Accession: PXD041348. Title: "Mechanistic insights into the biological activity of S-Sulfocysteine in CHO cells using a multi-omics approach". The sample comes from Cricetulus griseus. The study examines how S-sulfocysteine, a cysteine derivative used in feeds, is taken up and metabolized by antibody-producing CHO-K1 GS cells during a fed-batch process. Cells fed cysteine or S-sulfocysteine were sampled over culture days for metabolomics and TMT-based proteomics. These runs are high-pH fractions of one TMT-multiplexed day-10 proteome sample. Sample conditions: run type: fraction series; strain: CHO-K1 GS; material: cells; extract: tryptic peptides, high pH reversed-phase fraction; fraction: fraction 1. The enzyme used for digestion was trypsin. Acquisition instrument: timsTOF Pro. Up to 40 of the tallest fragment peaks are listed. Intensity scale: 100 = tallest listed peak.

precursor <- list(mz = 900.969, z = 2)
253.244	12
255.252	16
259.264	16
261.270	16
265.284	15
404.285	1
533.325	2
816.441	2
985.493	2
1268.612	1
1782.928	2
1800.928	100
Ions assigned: 985.493: y6, 1268.612: y9, 404.285: b1, 533.325: b2, 816.441: b5, 1800.928: p
Peptide: [TMTpro]-VEPADSC[Carbamidomethyl]GTEK[TMTpro], fairly high
Modified residues: a TMTpro tag on the N-terminus, carbamidomethylation on C7 and a TMTpro tag on K11; Calculated mass: 1799.9221 Da; Matched intensity: 59%; Cleavages seen: 3 of 10; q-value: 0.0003; Neutral mass: 1799.923 Da; Order not fixed by the main ion series: P3-D5, S6-K11